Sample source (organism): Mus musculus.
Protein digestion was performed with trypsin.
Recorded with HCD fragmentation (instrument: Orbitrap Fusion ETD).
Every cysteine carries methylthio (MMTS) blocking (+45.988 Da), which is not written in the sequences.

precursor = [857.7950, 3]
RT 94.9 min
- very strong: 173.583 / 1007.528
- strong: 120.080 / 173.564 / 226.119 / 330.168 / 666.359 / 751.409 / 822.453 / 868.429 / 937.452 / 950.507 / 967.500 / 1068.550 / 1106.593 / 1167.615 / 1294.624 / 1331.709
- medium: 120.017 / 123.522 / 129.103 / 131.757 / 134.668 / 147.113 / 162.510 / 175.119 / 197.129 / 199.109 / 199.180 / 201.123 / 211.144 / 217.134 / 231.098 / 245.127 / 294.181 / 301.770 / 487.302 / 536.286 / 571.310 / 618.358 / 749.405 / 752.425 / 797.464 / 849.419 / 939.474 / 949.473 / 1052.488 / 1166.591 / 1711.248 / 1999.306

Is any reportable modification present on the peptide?
No, none.

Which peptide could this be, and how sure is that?
TEVLQLIQDLSPQVGQAYTGAALR
Reliability: 0.99

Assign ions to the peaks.
y1+ (175.119), y5+ (487.302), y7+ (751.409), y8+ (822.453), y9+ (950.507), y10+ (1007.528), y11+ (1106.593), y13+ (1331.709), y13++ (666.359), b2+ (231.098), b3+ (330.168), b5+ (571.310)

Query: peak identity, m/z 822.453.
mz=822.453; ion=y8+; description=the last 8 residues (AYTGAALR), charge 1+